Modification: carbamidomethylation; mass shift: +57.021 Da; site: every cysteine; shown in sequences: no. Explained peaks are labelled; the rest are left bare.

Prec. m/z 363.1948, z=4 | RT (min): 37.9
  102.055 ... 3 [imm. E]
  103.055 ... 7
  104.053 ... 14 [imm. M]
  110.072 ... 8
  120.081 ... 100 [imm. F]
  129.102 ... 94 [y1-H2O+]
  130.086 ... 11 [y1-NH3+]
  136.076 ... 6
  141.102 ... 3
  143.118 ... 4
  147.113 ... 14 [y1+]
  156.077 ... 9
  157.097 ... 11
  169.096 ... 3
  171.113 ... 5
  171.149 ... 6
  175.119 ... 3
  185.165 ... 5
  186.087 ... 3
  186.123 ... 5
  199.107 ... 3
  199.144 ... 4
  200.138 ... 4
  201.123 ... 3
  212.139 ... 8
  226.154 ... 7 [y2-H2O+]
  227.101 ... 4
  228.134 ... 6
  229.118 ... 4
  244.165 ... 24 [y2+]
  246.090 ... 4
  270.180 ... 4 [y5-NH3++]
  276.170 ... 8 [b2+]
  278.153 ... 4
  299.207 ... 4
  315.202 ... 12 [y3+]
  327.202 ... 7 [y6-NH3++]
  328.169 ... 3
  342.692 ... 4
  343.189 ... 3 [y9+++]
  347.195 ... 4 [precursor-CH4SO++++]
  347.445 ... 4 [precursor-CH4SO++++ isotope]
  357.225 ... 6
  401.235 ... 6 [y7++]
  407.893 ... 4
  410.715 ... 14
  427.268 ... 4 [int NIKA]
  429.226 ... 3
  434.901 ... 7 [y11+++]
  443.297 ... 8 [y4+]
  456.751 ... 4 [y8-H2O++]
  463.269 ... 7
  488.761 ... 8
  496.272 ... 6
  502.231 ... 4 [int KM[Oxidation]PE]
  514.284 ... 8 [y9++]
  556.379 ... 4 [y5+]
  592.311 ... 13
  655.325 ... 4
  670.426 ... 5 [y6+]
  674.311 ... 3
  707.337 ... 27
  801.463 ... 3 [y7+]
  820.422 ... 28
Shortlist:
1. FKM[Oxidation]PEMNIKAPK	high
Modifications: oxidation on M3
Molecular formula: C65H108N16O17S2
Theoretical neutral mass: 1448.7520 Da
Error: -1.3 ppm
Share of listed intensity explained: 59%
Source protein: Neuroblast differentiation-associated protein AHNAK (AHNAK, Q09666)
Neutral mass: 1448.750 Da
Residues the ladder does not order: P4-E5
Probably mixed in: IGVLDEGKMK [z=3] - b2+ 171.113; y2+ 278.153; y4+ 463.269; y5+ 592.311; y6+ 707.337; y7+ 820.422

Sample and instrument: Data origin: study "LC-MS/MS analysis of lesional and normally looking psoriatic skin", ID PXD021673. The sample is from Homo sapiens. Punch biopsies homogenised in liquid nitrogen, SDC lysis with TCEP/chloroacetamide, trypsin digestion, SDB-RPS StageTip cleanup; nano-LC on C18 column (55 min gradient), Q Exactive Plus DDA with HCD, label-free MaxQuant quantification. Sample conditions: material: healthy skin; clinical group: healthy volunteer. The proteins underwent trypsin digestion. Fragmentation: HCD.